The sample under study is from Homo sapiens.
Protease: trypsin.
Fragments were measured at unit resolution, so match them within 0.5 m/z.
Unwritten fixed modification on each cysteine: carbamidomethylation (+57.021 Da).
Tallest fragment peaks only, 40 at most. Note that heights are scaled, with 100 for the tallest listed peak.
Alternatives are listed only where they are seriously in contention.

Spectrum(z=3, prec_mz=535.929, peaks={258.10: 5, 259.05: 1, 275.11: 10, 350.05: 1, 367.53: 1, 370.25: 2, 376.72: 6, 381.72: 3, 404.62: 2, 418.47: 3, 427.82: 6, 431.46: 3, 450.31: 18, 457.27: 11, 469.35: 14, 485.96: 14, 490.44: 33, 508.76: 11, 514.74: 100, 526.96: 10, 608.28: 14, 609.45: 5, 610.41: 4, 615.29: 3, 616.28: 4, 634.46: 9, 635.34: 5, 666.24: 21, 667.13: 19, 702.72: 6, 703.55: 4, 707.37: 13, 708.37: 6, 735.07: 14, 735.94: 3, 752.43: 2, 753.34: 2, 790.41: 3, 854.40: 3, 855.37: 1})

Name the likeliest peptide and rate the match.
HHLVQHM[+15.9949]VSAM[+15.9949]QR
Chance of being right: 0.99

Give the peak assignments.
275.11 is b2, 370.25 is b3-H2O, 376.72 is b6++, 427.82 is y7++, 450.31 is y3 or b7++, 469.35 is b4-H2O, 490.44 is y12+++, 608.28 is y5, 609.45 is y5 iso1, 615.29 is b5, 666.24 is y11++, 707.37 is y6, 708.37 is y6 iso1, 735.07 is y12++, 752.43 is b6, 854.40 is y7, 855.37 is y7 iso1

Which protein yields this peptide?
Transformation/transcription domain-associated protein (TRRAP, Q9Y4A5), residues 1979 to 1991.

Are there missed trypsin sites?
There are none.

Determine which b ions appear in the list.
b2, b5 and b6.